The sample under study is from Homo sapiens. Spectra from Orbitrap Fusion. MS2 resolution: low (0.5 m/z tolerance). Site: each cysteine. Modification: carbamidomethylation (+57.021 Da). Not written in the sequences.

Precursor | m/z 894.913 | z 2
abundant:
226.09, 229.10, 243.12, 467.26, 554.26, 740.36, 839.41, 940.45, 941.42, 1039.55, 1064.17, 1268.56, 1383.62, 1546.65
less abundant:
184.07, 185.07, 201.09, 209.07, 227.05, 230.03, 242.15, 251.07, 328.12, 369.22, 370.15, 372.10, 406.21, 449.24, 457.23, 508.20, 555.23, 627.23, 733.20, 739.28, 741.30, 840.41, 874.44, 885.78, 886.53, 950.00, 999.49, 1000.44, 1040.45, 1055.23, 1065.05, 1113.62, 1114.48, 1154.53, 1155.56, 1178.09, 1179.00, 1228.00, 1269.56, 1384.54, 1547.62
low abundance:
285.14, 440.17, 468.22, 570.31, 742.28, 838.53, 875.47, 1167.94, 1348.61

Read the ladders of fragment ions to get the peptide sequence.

The 2+ precursor ion, m/z 894.913, has neutral mass 1787.811 Da.

y ladder as read from the C-terminus, with water plus a proton (19.018) as the base:
y? 185.07: +166.05 = an open gap
y? 242.15: +57.08 = G
y? 370.15: +128.00 = K/Q
y? 467.26: +97.11 = P
y? 554.26: +87.00 = S
y? 740.36: +186.10 = W
y? 839.41: +99.05 = V
y? 940.45: +101.04 = T
y? 1039.55: +99.10 = V
y? 1154.53: +114.98 = D
y? 1268.56: +114.03 = N
y? 1383.62: +115.06 = D
y? 1546.65: +163.03 = Y
Going from the last y ion to the whole peptide (MH+): 242.17 = possibly E + L/I, or K/Q + N

We read the b series from the N-terminus, starting from a proton (1.007):
b2 243.12: +242.11 = possibly E + L/I, or K/Q + N
b3 406.21: +163.09 = Y

Result: [242.11 Da]YDNDVTVWSP(K/Q)G[166.05 Da], incomplete where a mass is shown.

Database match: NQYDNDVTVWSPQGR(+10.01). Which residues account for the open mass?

Gap 242.11 -> NQ (242.102)
Gap 166.05 -> R(+10.01) (166.109)
The whole peptide comes to 1787.810 Da, against 1787.811 measured.

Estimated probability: 99%
Interpreted peaks: 185.07 = y1; 226.09 = b2-NH3; 242.15 = y2; 243.12 = b2; 370.15 = y3; 406.21 = b3; 449.24 = y4-H2O; 467.26 = y4; 468.22 = y4 isotope; 554.26 = y5; 555.23 = y5 isotope; 733.20 = b6-NH3; 740.36 = y6; 741.30 = y6 isotope; 839.41 = y7; 840.41 = y7 isotope; 885.78 = precursor-H2O 2+; 940.45 = y8; 941.42 = y8 isotope; 1039.55 = y9; 1040.45 = y9 isotope; 1154.53 = y10; 1155.56 = y10 isotope; 1268.56 = y11; 1269.56 = y11 isotope; 1383.62 = y12; 1384.54 = y12 isotope; 1546.65 = y13